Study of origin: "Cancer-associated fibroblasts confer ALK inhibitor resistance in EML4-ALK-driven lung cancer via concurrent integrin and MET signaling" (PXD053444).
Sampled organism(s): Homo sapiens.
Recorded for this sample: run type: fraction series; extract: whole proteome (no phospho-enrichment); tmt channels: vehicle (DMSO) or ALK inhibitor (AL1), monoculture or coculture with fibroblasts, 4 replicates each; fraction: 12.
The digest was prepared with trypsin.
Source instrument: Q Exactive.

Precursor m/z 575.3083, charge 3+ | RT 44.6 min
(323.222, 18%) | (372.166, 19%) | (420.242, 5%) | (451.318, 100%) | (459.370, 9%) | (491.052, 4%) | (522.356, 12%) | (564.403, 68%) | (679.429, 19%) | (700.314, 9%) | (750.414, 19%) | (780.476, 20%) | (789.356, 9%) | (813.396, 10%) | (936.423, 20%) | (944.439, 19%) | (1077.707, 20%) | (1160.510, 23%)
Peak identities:
* 451.318 = y1
* 564.403 = y2
* 1160.510 = b10
* 780.476 = y4
* 372.166 = b3
* 750.414 = y10 2+
* 679.429 = y3
* 944.439 = b8
* 813.396 = b7
* 700.314 = b6
Putative peptide: SHFGRDLMTDLK(+304.21) (confidence 0.99)
Modified residues: a TMTpro tag on K12 | Chemical formula: C69[13C]7H123N19[15N]2O22S | Calculated monoisotopic mass: 1722.9048 Da | Precursor error: -1.0 ppm | Matched intensity: 76% | Backbone bonds with an ion: 8 of 11 | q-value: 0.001 | Species: Homo sapiens | Order not fixed by the main ion series: S1-H2, G4-D6